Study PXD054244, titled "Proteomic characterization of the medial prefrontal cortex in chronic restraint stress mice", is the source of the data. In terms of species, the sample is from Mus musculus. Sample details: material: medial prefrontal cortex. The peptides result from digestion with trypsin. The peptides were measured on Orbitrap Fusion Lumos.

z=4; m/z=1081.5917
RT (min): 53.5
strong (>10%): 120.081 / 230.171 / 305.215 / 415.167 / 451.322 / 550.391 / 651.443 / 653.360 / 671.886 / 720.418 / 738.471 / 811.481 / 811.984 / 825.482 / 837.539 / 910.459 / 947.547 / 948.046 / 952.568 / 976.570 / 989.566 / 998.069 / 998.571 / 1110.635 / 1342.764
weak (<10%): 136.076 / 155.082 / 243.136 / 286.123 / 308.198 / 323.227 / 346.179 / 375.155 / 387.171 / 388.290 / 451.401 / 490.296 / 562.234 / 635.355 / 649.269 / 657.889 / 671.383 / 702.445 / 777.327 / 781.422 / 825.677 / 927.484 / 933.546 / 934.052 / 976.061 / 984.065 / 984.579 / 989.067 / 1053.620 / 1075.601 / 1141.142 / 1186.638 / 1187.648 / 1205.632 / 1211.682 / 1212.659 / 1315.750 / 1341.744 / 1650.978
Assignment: (tmtpro)-GQYQEK(tmtpro)PPLPFTPGMEFSGAVLETGTDVSTVK(tmtpro) (confident)
Elemental formula: C177[13C]21H311N39[15N]6O59S
Theoretical neutral mass: 4322.2966 Da
From protein: Quinone oxidoreductase-like protein 2 (Cryzl2, Q3UNZ8)
Protein positions: 73-104
Precursor neutral mass: 4322.338 Da
Order not fixed by the main ion series: G1-Q2, P8-L9, P10-F11, P13-E23
Assignments:
451.322	y1
550.391	y2
651.443	y3
738.471	y4
837.539	y5
952.568	y6
1053.620	y7
1110.635	y8
1211.682	y9
490.296	b2
653.360	b3
781.422	b4
910.459	b5
1342.764	b6
671.886	b6++
720.418	b7++
825.482	b9++
947.547	b11++
998.069	b12++
635.355	b3-H2O
989.067	b12-H2O++
155.082	PG internal
243.136	LE internal
286.123	PGM internal
308.198	PPL internal
346.179	PFT internal
375.155	TGTD internal
387.171	TPGM internal
415.167	PGME internal
562.234	PGMEF internal
649.269	PGMEFS internal
120.081	imm(F)
136.076	imm(Y)
305.215	cleaved tag
948.046	b11++ isotope
998.571	b12++ isotope